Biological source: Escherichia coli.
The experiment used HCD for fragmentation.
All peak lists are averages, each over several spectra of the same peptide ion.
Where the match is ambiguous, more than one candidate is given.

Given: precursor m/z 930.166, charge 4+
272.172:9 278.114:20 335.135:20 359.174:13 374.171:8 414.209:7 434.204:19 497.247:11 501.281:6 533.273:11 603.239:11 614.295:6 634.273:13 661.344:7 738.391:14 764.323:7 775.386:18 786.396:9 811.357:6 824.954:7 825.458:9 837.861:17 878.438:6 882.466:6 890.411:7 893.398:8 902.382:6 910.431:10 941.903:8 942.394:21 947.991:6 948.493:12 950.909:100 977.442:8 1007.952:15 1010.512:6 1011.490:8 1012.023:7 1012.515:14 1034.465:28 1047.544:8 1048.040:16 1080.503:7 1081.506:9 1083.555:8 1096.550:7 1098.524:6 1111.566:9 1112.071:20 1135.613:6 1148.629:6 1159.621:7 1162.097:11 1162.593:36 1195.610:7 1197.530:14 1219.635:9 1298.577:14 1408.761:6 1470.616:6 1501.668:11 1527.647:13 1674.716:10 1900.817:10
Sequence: NYGVVYDVTSWTDVLPEFGGDTYGSDNFMQQRG - 90%
Calculated monoisotopic mass: 3716.6366 Da
Matched intensity: 13%
Protein: Outer membrane porin C (ompC, P06996)
Stretches of unproven order: N1-Y2, Y6-D7, T9-G33
Ions assigned:
b2 278.114
b3 335.135
b4 434.204
b5 533.273
b7 811.357
b8 910.431
b8-NH3 893.398
b10-H2O 1080.503